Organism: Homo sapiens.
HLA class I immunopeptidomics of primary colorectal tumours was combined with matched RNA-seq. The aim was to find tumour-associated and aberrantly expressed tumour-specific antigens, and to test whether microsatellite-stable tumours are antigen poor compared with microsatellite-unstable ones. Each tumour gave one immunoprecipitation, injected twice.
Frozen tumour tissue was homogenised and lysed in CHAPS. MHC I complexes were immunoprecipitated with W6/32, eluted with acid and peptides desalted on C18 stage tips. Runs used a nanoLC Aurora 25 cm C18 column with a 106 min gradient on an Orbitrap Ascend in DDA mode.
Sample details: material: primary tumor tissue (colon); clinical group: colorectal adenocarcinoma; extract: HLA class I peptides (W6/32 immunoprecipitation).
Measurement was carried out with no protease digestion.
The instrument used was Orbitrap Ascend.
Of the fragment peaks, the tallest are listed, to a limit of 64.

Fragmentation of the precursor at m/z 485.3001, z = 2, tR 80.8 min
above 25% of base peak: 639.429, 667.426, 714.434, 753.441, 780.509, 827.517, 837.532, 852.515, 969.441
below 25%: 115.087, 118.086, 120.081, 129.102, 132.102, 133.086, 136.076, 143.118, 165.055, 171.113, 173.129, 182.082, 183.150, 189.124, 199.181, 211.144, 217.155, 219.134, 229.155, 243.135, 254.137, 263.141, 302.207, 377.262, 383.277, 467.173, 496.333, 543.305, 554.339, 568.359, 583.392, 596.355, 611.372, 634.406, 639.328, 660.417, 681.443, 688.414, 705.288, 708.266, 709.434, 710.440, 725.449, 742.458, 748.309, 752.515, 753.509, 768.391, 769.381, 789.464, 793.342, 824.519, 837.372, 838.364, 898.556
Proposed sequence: AALMRPLVV, probability 0.99
Modifications: none; Calculated monoisotopic mass: 968.5841 Da; Precursor error: +1.6 ppm; Explained intensity: 25%; Cleavages seen: 7 of 8; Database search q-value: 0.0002; Order taken from the database: P6-L7
Peak identities: a2 at 115.087, y1 at 118.086, y2 at 217.155, b5 at 543.305, y5 at 583.392, y6 at 714.434, a7 at 725.449, b7 at 753.441, a8 at 824.519, y7 at 827.517, b8 at 852.515, y8 at 898.556